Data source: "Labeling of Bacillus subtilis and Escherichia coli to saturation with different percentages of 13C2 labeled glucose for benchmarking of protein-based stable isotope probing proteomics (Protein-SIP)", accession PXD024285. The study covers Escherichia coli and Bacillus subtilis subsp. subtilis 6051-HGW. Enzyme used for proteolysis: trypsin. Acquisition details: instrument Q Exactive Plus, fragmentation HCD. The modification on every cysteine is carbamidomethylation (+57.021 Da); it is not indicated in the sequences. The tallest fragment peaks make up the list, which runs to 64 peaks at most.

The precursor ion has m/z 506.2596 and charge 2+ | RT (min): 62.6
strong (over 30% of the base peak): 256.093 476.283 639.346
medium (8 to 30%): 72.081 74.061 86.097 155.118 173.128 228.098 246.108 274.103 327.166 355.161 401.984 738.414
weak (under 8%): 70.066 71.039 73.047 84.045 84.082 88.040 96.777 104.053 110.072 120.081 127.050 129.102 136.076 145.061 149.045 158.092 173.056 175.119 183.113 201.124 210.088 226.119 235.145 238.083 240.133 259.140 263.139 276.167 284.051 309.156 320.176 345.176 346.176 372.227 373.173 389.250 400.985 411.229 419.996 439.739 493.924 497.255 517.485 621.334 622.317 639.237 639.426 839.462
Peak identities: Imm-V (72.081), Imm-T (74.061), Imm-L/I (86.097), a1 (88.040), Imm-Y (136.076), a2 (145.061), y1-NH3 (158.092), b2 (173.056), internal TV-CO (173.128), y1 (175.119), internal TV-H2O (183.113), internal TV (201.124), internal VY-CO (235.145), a3 (246.108), b3-H2O (256.093), y2-NH3 (259.140), internal VY (263.139), b3 (274.103), y2 (276.167), y5++ (320.176), a4 (345.176), b4-H2O (355.161), y3-NH3 (372.227), b4 (373.173), y3 (389.250), y7-H2O++ (411.229), y8-H2O++ (439.739), y4 (476.283), precursor-H2O++ (497.255), y5-H2O (621.334), y5-NH3 (622.317), y5 (639.346), y6 (738.414), y7 (839.462)
Call: DGTVYSITR - confident
Modified residues: none | Chemical formula: C43H70N12O16 | Theoretical neutral mass: 1010.5033 Da | Precursor mass error: +1.4 ppm | Intensity explained: 76% | Protein match: Outer membrane protein assembly factor BamB (bamB, P77774) | Position in protein: 384-392 | Protein's organism: Escherichia coli | Stretches of unproven order: D1-G2